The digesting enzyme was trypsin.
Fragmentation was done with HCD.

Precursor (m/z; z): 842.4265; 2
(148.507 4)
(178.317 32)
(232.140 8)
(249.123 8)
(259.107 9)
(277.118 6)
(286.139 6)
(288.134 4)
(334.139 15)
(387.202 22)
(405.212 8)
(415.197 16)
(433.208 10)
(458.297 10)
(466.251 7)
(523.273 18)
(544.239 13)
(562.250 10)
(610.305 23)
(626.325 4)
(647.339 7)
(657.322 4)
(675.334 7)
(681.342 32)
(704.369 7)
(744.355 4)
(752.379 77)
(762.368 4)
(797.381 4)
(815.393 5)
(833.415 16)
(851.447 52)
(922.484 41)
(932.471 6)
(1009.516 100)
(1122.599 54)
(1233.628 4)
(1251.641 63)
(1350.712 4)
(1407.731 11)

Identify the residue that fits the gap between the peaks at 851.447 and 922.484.
Difference 71.037, in line with alanine (A) (residue mass 71.037).

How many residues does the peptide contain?
It has 17 residues.

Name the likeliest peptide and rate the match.
EFGVELSAVAASGPHGR
Estimated confidence: almost certain

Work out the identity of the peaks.
232.14 y2+; 249.12 a2+; 259.11 b2-H2O+; 277.12 b2+; 286.14 internal GVE; 334.14 b3+; 405.21 a4+; 415.20 b4-H2O+; 433.21 b4+; 466.25 y4+; 523.27 y5+; 544.24 b5-H2O+; 562.25 b5+; 610.31 y6+; 626.33 y13++; 647.34 a6+; 657.32 b6-H2O+; 675.33 b6+; 681.34 y7+; 704.37 y15++; 744.36 b7-H2O+; 752.38 y8+; 762.37 b7+; 815.39 b8-H2O+; 851.45 y9+; 922.48 y10+; 932.47 b9+; 1009.52 y11+; 1122.60 y12+; 1233.63 y13-H2O+; 1251.64 y13+; 1350.71 y14+; 1407.73 y15+

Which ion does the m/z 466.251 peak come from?
The signal at m/z 466.251 corresponds to y4+, namely the last 4 residues (PHGR), charge 1+.

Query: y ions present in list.
y2, y4, y5, y6, y7, y8, y9, y10, y11, y12, y13, y14 and y15.